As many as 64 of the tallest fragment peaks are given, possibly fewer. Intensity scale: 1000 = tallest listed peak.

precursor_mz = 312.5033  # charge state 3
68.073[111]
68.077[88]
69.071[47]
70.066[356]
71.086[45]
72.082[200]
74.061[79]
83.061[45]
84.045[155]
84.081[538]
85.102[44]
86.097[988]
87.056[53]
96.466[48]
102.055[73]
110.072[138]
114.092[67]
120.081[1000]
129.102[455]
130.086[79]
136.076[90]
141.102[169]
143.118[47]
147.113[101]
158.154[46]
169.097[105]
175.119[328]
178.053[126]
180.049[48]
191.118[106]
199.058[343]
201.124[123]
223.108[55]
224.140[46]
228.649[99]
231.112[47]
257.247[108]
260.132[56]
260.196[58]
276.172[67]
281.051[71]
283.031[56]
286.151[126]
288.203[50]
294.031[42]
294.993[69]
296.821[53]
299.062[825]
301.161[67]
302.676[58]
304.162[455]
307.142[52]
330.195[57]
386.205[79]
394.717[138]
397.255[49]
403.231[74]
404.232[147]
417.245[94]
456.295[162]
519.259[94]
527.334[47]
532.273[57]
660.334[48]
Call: FKQDIER
ID confidence: 75%
Not ruled out: FKNELER (confidence 20%)
Matched peaks (top candidate):
84.045  immonium E-H2O
84.081  immonium K-NH3
86.097  immonium L/I
102.055  immonium E
120.081  immonium F
175.119  y1
260.132  b4++
276.172  b2
286.151  y2-H2O
304.162  y2
386.205  y6-NH3++
394.717  y6++
404.232  b3
417.245  y3
519.259  b4
532.273  y4
660.334  y5

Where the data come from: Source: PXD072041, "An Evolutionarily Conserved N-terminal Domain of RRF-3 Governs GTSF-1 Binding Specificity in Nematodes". The study's record names Caenorhabditis briggsae and Pristionchus pacificus. Experimental condition: material: whole animals (gravid adults); genotype: wild type; treatment: IgG control (rabbit IgG); time: adult; extract: immunoprecipitation. enzyme=trypsin. Instrument: Q Exactive Plus; fragmentation: HCD.